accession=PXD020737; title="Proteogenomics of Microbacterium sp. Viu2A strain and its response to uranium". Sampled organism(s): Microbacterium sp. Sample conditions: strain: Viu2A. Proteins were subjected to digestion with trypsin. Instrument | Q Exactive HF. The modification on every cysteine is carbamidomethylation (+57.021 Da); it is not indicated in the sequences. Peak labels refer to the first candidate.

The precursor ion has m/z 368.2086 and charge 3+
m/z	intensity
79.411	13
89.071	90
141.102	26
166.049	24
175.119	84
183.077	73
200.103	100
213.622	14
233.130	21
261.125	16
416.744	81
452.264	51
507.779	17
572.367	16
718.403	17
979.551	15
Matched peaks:
y(1)	175.119
y(5)	572.367
y(7)^2	416.744
y(8)^2	452.264
b(2)	200.103
y(6)-NH3	718.403
y(9)-NH3^2	507.779
b(2)-NH3	183.077
int PY-CO	233.130
int PY	261.125
Best match: AQAPYAAVRR 90%
Modifications: none
Monoisotopic mass: 1101.6043 Da
Precursor error: -0.3 ppm
Backbone bonds with an ion: 4 of 9
From protein: Xaa-Pro aminopeptidase (F6W70_05575, A0AAD3ZZT5)
Location: 53-62
Stretches of unproven order: A1-Q2, P4-Y5, A6-R9